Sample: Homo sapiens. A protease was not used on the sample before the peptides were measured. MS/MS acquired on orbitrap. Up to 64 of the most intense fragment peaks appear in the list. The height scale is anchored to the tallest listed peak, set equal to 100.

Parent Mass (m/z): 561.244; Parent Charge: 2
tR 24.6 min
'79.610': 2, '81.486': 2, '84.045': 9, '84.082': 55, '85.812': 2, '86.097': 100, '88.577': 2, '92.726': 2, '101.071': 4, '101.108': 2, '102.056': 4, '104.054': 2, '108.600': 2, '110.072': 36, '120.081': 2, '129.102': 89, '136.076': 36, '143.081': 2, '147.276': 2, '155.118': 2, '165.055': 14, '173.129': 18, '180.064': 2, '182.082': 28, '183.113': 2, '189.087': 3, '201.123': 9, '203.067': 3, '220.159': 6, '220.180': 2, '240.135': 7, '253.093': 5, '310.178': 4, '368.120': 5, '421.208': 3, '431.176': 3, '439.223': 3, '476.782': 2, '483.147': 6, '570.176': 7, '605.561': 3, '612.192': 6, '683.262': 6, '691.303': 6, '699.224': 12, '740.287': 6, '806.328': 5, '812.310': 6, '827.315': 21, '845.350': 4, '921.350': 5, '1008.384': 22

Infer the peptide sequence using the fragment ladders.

The precursor has m/z 561.244 and charge 2+, which gives a neutral mass of 1120.473 Da.

y ions in order from the C-terminus, measured from water plus a proton (19.018):
y1 182.082: +163.064 = Y
y2 310.178: +128.096 = K
y3 439.223: +129.045 = E
y5 691.303: +252.080 = a gap (could be D + H, in either order)
y6 806.328: +115.025 = D
y7 921.350: +115.022 = D
y8 1008.384: +87.034 = S
The last y ion falls 113.10 short of MH+, which corresponds to L/I

b fragments, read from the N-terminus, starting with one proton (1.007):
b2 201.123: +200.116 = a gap (could be L/I + S, or T + V, in either order)
b4 431.176: +230.053 = tentatively D + D
b6 683.262: +252.086 = a gap (could be D + H, in either order)
b7 812.310: +129.048 = E
Step from the final b ion to the whole peptide (MH+ - H2O): 291.16 = a gap (could be K + Y, in either order)

From these steps alone: LSDD[252.086 Da]EKY. I and L are not distinguished.

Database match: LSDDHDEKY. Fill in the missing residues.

The gap of 252.086 is HD, calculated 252.086.
Peptide mass: 1120.467 Da (calculated).

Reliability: near certain
Fragment assignments: 182.08 is y1; 310.18 is y2; 439.22 is y3; 691.30 is y5; 806.33 is y6; 921.35 is y7; 1008.38 is y8; 201.12 is b2; 431.18 is b4; 683.26 is b6; 812.31 is b7; 421.21 is y3-18; 183.11 is b2-18; 173.13 is a2; 203.07 is SD internal; 253.09 is DH internal; 368.12 is DDH internal; 483.15 is DDHD internal; 84.05 is Imm-E-18; 84.08 is Imm-K-17; 86.10 is Imm-L/I; 101.11 is Imm-K; 102.06 is Imm-E; 110.07 is Imm-H; 136.08 is Imm-Y